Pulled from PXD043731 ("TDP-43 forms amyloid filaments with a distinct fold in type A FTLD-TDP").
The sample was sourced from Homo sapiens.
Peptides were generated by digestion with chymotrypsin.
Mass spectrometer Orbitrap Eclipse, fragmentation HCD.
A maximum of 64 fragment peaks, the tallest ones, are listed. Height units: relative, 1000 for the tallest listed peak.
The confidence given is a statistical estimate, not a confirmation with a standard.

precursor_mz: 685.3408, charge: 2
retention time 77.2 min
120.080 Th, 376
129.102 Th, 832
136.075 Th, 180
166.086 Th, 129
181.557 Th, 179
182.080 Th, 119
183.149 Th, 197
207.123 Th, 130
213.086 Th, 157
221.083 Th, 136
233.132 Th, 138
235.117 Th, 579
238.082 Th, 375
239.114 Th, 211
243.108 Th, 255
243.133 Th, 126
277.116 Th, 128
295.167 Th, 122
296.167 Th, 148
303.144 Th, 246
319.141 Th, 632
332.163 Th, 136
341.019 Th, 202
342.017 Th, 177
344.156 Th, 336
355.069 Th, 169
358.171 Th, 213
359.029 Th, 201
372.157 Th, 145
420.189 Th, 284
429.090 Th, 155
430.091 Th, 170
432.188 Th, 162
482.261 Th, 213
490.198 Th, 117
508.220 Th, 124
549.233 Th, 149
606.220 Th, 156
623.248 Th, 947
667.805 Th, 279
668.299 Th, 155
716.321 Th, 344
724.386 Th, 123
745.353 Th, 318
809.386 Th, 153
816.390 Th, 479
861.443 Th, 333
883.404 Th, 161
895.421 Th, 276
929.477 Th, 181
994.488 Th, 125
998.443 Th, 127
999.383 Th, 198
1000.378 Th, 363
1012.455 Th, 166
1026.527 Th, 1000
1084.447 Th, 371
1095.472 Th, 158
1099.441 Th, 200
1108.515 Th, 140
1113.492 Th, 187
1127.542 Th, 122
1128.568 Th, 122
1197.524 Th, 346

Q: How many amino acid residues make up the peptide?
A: Its length is 13 residues.

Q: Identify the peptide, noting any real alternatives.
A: GGQTPIAAEIEHF [almost certain, 99%]

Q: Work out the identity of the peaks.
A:
| m/z | ion |
|---|---|
| 120.080 | imm F |
| 166.086 | y1 |
| 243.108 | b3 |
| 303.144 | y2 |
| 344.156 | b4 |
| 432.188 | y3 |
| 482.261 | int(PIAAE) |
| 745.353 | y6 |
| 816.390 | y7 |
| 929.477 | y8 |
| 1026.527 | y9 |

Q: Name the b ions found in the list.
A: b3 and b4.

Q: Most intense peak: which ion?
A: Assignment for m/z 1026.527: y9, i.e. the last 9 residues (PIAAEIEHF), charge 1+.

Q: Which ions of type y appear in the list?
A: y1, y2, y3, y6, y7, y8 and y9.